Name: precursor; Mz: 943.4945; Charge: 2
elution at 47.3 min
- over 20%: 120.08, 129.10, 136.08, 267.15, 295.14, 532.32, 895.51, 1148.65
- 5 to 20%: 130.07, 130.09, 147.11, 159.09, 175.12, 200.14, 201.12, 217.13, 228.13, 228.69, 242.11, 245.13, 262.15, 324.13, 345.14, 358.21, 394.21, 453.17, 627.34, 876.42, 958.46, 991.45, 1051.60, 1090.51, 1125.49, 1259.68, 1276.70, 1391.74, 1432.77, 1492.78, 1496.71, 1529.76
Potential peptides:
- FFVTDQPGVSYLPFIR: 99%
Modified residues: none | Formula: C92H132N20O23 | Calculated mass: 1884.9774 Da | Share of listed intensity explained: 70% | Cleavages seen: 9 of 15 | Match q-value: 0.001 | Observed mass: 1884.974 Da
Explained peaks: 1148.65 y10 | 120.08 F immonium | 295.14 b2 | 136.08 Y immonium | 267.15 a2 | 895.51 y7 | 532.32 y4 | 1492.78 y13 | 175.12 y1 | 1276.70 y11 | 201.12 internal-VT | 1391.74 y12 | 1051.60 y9 | 1259.68 y11-NH3 | 358.21 internal-LPF | 245.13 internal-PF | 217.13 internal-PF-CO | 394.21 b3 | 345.14 internal-TDQ

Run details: Digested with trypsin. Fragmentation: HCD; instrument: Q Exactive HF.